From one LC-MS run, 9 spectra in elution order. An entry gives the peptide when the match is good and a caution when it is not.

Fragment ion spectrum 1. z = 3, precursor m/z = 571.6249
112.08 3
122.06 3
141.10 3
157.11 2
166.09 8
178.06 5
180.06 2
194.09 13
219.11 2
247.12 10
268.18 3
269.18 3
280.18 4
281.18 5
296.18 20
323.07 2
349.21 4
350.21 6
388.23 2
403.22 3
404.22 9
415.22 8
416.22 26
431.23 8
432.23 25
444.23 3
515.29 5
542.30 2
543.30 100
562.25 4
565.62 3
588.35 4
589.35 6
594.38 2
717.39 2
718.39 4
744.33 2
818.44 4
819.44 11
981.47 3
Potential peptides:
  NRPILHTHDAYGYR (prob. 60%)
Neutral mass: 1711.853 Da
Fragment annotation: {"157.11": "y1-H2O", "565.62": "p-H2O 3+", "594.38": "b5", "744.33": "y6"}

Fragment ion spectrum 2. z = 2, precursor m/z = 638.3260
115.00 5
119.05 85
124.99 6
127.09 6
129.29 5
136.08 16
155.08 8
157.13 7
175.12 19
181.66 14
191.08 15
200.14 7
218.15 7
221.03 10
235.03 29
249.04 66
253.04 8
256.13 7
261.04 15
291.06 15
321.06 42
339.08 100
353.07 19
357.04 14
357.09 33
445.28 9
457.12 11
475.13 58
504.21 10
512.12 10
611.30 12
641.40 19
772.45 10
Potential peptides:
  M(+15.99)AGEVMPVVQAK (prob. 75%)
  MAGEVM(+15.99)PVVQAK (prob. 10%)
The doubt is over which residue is modified.
Protein: Helix-turn-helix domain-containing protein (Rv2516c, I6YDM0) | Neutral mass: 1274.637 Da
Fragment annotation (best match): {"155.08": "b2-CH4SO", "191.08": "a2", "200.14": "y2-H2O", "218.15": "y2", "445.28": "y4", "504.21": "b5", "641.40": "y6", "772.45": "y7"}

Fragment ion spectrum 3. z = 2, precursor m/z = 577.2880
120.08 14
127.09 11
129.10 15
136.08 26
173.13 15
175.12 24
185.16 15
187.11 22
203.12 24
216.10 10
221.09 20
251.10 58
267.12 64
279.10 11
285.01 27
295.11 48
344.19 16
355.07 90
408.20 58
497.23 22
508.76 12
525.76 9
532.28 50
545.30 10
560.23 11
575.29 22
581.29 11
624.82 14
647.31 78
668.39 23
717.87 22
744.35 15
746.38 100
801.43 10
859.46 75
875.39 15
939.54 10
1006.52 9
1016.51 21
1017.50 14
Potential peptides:
  M(+15.99)FLVDTAQGR (prob. 99%)
Theoretical neutral mass: 1152.5597 Da | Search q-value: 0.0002 | Protein: Glutamate synthase [NADPH] large chain (gltB, P96218) | Neutral mass: 1152.561 Da
Fragment annotation: {"120.08": "imm. F", "175.12": "y1", "267.12": "a2", "295.11": "b2", "344.19": "b3-CH4SO", "408.20": "b3", "532.28": "y5", "647.31": "y6", "746.38": "y7", "859.46": "y8", "1006.52": "y9"}

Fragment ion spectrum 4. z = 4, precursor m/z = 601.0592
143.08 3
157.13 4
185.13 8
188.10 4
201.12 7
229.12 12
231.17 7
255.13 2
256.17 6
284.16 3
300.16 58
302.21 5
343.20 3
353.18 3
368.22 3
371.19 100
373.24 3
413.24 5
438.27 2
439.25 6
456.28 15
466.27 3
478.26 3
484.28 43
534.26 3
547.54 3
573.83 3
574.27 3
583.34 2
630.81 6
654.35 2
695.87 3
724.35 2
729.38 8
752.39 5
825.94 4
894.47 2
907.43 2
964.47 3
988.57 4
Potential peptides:
  NTPETAHFLDEARPTYAGGLLK (prob. 90%)
Theoretical neutral mass: 2400.2074 Da | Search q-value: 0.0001 | Protein: Probable methyltransferase/methylase (Rv0567, O53764) | Neutral mass: 2400.208 Da
Fragment annotation: {"188.10": "a2", "573.83": "y11 2+", "695.87": "y13 2+", "729.38": "y20 3+", "825.94": "y15 2+", "894.47": "y16 2+"}

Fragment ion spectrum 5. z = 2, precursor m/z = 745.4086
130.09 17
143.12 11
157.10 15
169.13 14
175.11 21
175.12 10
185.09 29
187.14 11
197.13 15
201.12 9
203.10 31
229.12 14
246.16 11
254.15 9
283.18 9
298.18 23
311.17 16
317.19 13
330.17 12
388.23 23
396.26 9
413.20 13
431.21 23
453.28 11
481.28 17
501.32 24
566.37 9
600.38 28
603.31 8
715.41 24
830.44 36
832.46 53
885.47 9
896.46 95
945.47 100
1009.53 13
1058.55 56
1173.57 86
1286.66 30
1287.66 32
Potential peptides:
  GIGGPVIPASAYLM(+15.99)K (prob. 60%)
Neutral mass: 1488.803 Da
Fragment annotation: {"130.09": "y1-NH3", "143.12": "a2", "453.28": "a6", "481.28": "b6", "832.46": "y8-CH4SO", "896.46": "y8", "1009.53": "y9"}
Likely also present: TTLDLDDDVIAAAR (2+, m/z 744.88): y1 175.12, b2 203.10, y2 246.16, y3 317.19, y4 388.23, b4 431.21, y5 501.32, y6 600.38, y7 715.41, y8 830.44, y9 945.47, y10 1058.55, y11 1173.57, y12 1286.66

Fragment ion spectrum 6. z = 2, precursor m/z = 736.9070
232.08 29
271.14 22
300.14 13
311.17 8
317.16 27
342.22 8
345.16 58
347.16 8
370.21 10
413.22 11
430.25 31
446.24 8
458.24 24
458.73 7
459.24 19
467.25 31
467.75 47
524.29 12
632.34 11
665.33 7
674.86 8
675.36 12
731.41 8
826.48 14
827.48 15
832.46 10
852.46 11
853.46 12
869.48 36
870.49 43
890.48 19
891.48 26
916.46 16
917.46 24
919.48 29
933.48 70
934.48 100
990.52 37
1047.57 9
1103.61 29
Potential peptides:
  GVNVLASTVSGAIER (prob. 99%)
Theoretical neutral mass: 1471.7995 Da | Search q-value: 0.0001 | Protein: Mycobacterial cidal antitoxin MbcA (mbcA, P9WLP7) | Neutral mass: 1471.799 Da
Fragment annotation: {"271.14": "b3", "342.22": "a4", "370.21": "b4", "632.34": "y6", "731.41": "y7", "832.46": "y8", "919.48": "y9", "990.52": "y10", "1103.61": "y11"}

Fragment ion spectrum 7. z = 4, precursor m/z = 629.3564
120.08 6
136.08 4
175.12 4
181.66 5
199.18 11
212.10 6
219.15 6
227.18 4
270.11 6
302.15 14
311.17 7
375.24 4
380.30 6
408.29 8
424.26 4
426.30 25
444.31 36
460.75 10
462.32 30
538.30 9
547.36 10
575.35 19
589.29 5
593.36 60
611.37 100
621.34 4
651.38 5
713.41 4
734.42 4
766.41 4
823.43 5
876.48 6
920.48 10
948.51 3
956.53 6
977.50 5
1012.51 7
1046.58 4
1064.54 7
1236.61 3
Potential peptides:
  VSAVLQDSKPVAILTTSSVVGDVTK (prob. 60%)
Neutral mass: 2513.396 Da
Fragment annotation: no ion series assigned
Likely also present: ILPNVITASGPGDLYTVR (3+, m/z 629.35): y1 175.12, b2 227.18, y3 375.24, y4 538.30, y5 651.38, y6 766.41, y7 823.43, y8 920.48, y9 977.50, y10 1064.54

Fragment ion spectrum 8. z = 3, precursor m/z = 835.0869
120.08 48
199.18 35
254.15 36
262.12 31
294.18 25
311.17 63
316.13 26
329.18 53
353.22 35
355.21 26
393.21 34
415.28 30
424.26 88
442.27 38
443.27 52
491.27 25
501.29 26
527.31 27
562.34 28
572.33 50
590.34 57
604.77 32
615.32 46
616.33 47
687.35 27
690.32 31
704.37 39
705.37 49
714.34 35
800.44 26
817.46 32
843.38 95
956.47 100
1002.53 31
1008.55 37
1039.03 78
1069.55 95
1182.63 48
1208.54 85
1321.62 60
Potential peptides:
  DRDGFVFGEGGALLLIETEEHAK (prob. 90%)
Theoretical neutral mass: 2502.2391 Da | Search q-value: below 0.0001 | Protein: 3-oxoacyl-[acyl-carrier-protein] synthase 2 (kasB, P9WQD7) | Neutral mass: 2502.239 Da
Fragment annotation: {"120.08": "imm. F", "355.21": "y3", "604.77": "b12 2+", "690.32": "b6", "714.34": "y6", "843.38": "y7", "956.47": "y8", "1069.55": "y9", "1182.63": "y10", "1208.54": "b12", "1321.62": "b13"}

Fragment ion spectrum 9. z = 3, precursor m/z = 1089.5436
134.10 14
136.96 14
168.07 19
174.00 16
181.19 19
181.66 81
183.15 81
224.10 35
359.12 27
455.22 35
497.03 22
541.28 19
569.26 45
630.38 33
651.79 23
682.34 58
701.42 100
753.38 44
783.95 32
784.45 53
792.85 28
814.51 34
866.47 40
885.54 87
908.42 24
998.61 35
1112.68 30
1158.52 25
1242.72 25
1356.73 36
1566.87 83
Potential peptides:
  GGNPLFQSHM(+15.99)WDGSAVPIDENLAIAQELLK (prob. 90%)
Theoretical neutral mass: 3265.6078 Da | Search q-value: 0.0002 | Protein: Fructose-bisphosphate aldolase (fba, P9WQA3) | Neutral mass: 3265.609 Da
Fragment annotation: {"359.12": "int DEN", "455.22": "int PIDE", "569.26": "int PIDEN", "630.38": "y5", "682.34": "int PIDENL", "701.42": "y6", "783.95": "y14 2+", "784.45": "y14 2+ iso1", "814.51": "y7", "885.54": "y8", "998.61": "y9", "1112.68": "y10", "1356.73": "y12", "1566.87": "y14"}

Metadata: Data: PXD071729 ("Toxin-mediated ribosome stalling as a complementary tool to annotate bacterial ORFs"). Material from Mycobacterium tuberculosis H37Rv was analysed. For digestion, trypsin was used. Acquired on Orbitrap Eclipse.